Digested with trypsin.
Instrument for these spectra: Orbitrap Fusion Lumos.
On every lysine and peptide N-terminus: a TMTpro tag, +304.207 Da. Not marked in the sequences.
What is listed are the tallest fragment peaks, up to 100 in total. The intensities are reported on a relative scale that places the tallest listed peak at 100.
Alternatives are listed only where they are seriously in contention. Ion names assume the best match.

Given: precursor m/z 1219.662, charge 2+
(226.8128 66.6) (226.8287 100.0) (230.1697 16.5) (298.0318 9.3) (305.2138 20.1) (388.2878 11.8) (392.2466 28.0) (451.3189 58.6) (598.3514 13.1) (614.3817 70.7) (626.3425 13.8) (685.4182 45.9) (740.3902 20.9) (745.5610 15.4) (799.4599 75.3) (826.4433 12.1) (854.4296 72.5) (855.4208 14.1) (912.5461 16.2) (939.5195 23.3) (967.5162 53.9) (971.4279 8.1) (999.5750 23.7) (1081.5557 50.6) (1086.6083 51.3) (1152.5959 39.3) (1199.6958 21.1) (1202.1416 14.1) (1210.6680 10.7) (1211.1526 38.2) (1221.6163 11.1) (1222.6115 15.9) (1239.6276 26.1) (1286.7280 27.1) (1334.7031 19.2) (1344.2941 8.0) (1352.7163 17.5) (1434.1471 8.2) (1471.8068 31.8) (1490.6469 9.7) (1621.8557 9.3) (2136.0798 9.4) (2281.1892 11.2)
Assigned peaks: 305.2138 = tag ion, 392.2466 = b1, 451.3189 = y1, 598.3514 = a3, 614.3817 = y2, 626.3425 = b3, 685.4182 = y3, 740.3902 = b4, 799.4599 = y4, 854.4296 = b5, 912.5461 = y5, 939.5195 = a6, 967.5162 = b6, 999.5750 = y6, 1081.5557 = b7, 1086.6083 = y7, 1152.5959 = b8, 1199.6958 = y8, 1210.6680 = p-H2O²⁺, 1211.1526 = p-NH3²⁺, 1221.6163 = b9-H2O, 1222.6115 = b9-NH3, 1239.6276 = b9, 1286.7280 = y9, 1334.7031 = b10-H2O, 1352.7163 = b10, 1471.8068 = y11, 1621.8557 = b13-H2O
Proposed peptide: SSFNNINASISSINAYK (0.99)
Monoisotopic mass: 2437.3098 Da
Matched intensity: 74%
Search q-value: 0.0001
Observed mass: 2437.309 Da
Order not fixed by the main ion series: S2-F3